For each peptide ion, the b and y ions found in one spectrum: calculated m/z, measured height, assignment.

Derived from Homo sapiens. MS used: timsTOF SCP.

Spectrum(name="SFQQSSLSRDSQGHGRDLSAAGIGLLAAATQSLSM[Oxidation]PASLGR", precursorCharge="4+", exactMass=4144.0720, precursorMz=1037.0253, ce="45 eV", mz=[232.140, 345.224, 363.166, 432.257, 503.294, 517.769, 600.346, 632.322, 747.382, 773.356, 778.373, 834.414, 947.498, 1034.530, 1137.036, 1162.589, 1263.636, 1335.173, 1405.710], relInt=[0.36, 0.15, 0.29, 0.29, 0.46, 0.29, 1.00, 0.26, 0.31, 0.22, 0.36, 0.74, 0.15, 0.15, 0.22, 0.24, 0.11, 0.26, 0.32], ion=["y2", "y3", "b3", "y4", "y5", "y10^2+", "y6", "y12^2+", "y7", "b14^2+", "b7", "y8", "y9", "y10", "b22^2+", "y11", "y12", "b26^2+", "y14"])

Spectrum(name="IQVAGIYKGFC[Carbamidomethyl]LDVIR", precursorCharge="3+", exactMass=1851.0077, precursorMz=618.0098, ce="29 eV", mz=[242.150, 341.218, 387.271, 469.277, 502.298, 554.303, 619.324, 635.834, 720.887, 756.406, 775.413, 805.940, 979.503, 1107.598, 1270.661], relInt=[0.74, 0.64, 0.51, 0.42, 0.39, 0.67, 1.00, 0.82, 0.60, 0.67, 0.45, 0.62, 0.46, 0.28, 0.10], ion=["b2", "b3", "y3", "b5", "y4", "y9^2+", "b11^2+", "y10^2+", "y12^2+", "y13^2+", "y6", "y14^2+", "y8", "y9", "y10"])

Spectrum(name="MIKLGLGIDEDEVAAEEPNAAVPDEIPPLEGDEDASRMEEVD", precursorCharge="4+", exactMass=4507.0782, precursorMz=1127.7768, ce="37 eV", mz=[362.156, 486.311, 491.198, 590.743, 622.239, 656.416, 657.834, 707.368, 742.887, 778.340, 778.405, 826.522, 842.927, 846.357, 865.372, 894.883, 907.448, 941.549, 1048.514, 1070.591, 1133.567, 1348.106, 1352.527, 1360.670], relInt=[0.81, 0.29, 0.39, 0.29, 0.42, 0.32, 0.29, 0.29, 0.63, 0.24, 0.37, 0.06, 0.32, 0.60, 0.20, 0.74, 0.35, 0.22, 1.00, 0.23, 0.40, 0.20, 0.14, 0.26], ion=["y3", "b4", "y4", "y10^2+", "y5", "b6", "b12^2+", "b13^2+", "b14^2+", "y6", "b15^2+", "b8", "b16^2+", "y15^2+", "y7", "y16^2+", "b17^2+", "b9", "b20^2+", "b10", "b22^2+", "y25^2+", "y12", "b26^2+"])

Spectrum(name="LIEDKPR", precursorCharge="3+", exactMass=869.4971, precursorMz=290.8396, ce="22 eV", mz=[258.150, 272.172, 400.267, 515.294, 644.336], relInt=[0.08, 0.50, 0.45, 0.47, 1.00], ion=["y4^2+", "y2", "y3", "y4", "y5"])

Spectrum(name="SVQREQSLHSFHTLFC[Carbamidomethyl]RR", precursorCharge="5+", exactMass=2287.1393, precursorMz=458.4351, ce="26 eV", mz=[319.663, 376.205, 426.729, 471.267, 491.251, 495.259, 533.275, 568.793, 576.791, 600.310, 612.309, 638.319, 650.326, 680.838, 737.380, 751.403, 780.896, 815.401, 909.447, 928.485], relInt=[0.48, 0.38, 0.26, 0.22, 0.22, 0.76, 0.45, 0.38, 0.27, 0.05, 1.00, 0.05, 0.33, 0.48, 0.30, 0.21, 0.30, 0.28, 0.07, 0.12], ion=["y4^2+", "y5^2+", "y6^2+", "b4", "y3", "y7^2+", "b9^2+", "y8^2+", "b10^2+", "b5", "y9^2+", "y4", "b11^2+", "y10^2+", "y11^2+", "y5", "y12^2+", "b7", "y14^2+", "b8"])

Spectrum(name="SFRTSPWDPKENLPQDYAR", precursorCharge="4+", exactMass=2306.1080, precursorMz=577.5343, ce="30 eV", mz=[338.674, 375.182, 391.209, 409.219, 489.227, 524.246, 579.289, 652.305, 666.323, 676.341, 723.344, 723.355, 749.358, 779.886, 828.412, 862.421, 862.442, 892.442, 976.485, 977.448], relInt=[0.06, 0.24, 0.40, 0.35, 0.61, 1.00, 0.26, 0.69, 0.33, 0.14, 0.40, 0.37, 0.53, 0.57, 0.35, 0.37, 0.38, 0.33, 0.44, 0.35], ion=["b6^2+", "y6^2+", "b3", "y3", "b8^2+", "y4", "b5", "y5", "b11^2+", "b6", "b12^2+", "y12^2+", "y6", "b13^2+", "b14^2+", "b7", "y7", "b15^2+", "y8", "b8"])